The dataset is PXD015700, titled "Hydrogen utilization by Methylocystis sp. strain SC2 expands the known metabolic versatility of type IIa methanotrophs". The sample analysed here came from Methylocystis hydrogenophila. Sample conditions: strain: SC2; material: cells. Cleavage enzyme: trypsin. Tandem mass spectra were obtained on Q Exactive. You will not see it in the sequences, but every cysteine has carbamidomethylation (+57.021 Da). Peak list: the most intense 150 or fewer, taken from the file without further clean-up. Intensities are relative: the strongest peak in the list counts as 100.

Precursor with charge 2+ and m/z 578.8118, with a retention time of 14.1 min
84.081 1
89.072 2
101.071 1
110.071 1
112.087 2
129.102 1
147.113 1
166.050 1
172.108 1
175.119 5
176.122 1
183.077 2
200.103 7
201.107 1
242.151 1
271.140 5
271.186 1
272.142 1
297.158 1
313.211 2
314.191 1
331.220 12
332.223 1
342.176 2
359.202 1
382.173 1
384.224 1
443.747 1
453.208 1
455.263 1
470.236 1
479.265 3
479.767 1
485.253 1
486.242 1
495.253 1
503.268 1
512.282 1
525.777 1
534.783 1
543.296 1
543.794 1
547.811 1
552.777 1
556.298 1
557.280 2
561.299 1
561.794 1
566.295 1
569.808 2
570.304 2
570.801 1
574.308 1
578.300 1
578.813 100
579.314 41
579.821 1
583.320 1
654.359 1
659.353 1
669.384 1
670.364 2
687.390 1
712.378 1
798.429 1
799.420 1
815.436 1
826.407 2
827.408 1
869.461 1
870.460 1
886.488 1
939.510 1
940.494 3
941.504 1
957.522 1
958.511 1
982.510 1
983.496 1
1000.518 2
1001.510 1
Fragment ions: y1 = 175.119 | y2 = 331.220 | y4 = 503.268 | y5 = 574.308 | y6 = 687.390 | y8 = 886.488 | y8^2 = 443.747 | y9 = 957.522 | y9^2 = 479.265 | y10^2 = 543.296 | b2 = 200.103 | b3 = 271.140 | b4 = 342.176 | b5 = 470.236 | b6 = 583.320 | b7 = 654.359 | b9 = 826.407 | b10 = 982.510 | y2-H2O = 313.211 | y2-NH3 = 314.191 | y4-H2O = 485.253 | y4-NH3 = 486.242 | y5-H2O = 556.298 | y5-NH3 = 557.280 | y6-H2O = 669.384 | y6-NH3 = 670.364 | y7-NH3 = 798.429 | y8-NH3 = 869.461 | y9-H2O = 939.510 | y9-NH3 = 940.494 | y10-NH3^2 = 534.783 | b2-NH3 = 183.077 | b5-NH3 = 453.208 | b6-NH3 = 566.295 | a2 = 172.108 | precursor-H2O^2 = 569.808 | precursor-NH3^2 = 570.304 | precursor^2 = 578.813 | internal-QL = 242.151 | internal-AAQL = 384.224 | imm Q = 101.071 | imm R-NH3 = 112.087 | y1 iso1 = 176.122 | b2 iso1 = 201.107 | b3 iso1 = 272.142 | y2 iso1 = 332.223 | y9^2 iso1 = 479.767 | y10^2 iso1 = 543.794 | precursor-NH3^2 iso1 = 570.801 | precursor^2 iso1 = 579.314 | precursor^2 iso2 = 579.821 | b9 iso1 = 827.408 | y8-NH3 iso1 = 870.460 | y9-NH3 iso1 = 941.504
Peptide candidates:
1) AQAAQLAGDRR [99%]
Theoretical neutral mass: 1155.6109 Da; Precursor error: -1.6 ppm; Share of listed intensity explained: 93%; Bond coverage: 9 of 10; Precursor neutral mass: 1155.609 Da